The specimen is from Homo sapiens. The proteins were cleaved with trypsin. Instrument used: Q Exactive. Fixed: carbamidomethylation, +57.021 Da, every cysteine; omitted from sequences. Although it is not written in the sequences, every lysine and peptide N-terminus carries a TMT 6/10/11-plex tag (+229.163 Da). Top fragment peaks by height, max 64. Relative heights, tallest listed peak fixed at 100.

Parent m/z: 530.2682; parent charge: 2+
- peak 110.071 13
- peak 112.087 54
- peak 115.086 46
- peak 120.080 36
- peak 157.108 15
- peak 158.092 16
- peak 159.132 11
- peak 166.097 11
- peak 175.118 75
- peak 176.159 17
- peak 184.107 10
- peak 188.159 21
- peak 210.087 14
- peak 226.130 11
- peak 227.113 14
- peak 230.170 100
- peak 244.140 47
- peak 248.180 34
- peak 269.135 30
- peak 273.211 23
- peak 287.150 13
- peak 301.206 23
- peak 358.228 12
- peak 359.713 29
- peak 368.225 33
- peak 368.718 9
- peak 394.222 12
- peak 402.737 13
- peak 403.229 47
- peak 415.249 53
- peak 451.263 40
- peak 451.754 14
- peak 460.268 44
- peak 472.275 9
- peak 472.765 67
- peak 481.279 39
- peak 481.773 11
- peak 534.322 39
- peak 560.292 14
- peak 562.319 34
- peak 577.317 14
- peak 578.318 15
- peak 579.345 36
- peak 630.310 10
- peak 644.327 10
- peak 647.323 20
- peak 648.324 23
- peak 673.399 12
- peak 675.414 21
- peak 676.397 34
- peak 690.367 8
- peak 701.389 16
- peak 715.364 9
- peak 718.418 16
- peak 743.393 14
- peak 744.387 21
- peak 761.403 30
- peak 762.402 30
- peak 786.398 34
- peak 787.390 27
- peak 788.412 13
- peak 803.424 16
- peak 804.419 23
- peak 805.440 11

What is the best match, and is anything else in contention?
AGGFRS[Phospho]R
Est. probability: 0.99

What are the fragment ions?
immonium R-NH3 112.087, immonium F 120.080, y1-H2O 157.108, y1-NH3 158.092, y1 175.118, intact tag 230.170, y2-H3PO4 244.140, a1 273.211, b1 301.206, b2 358.228, b5++ 359.713, b6-H3PO4++ 394.222, b3 415.249, prec-H3PO4++ 481.279, a4 534.322, b4 562.319, b5-NH3 701.389, b5 718.418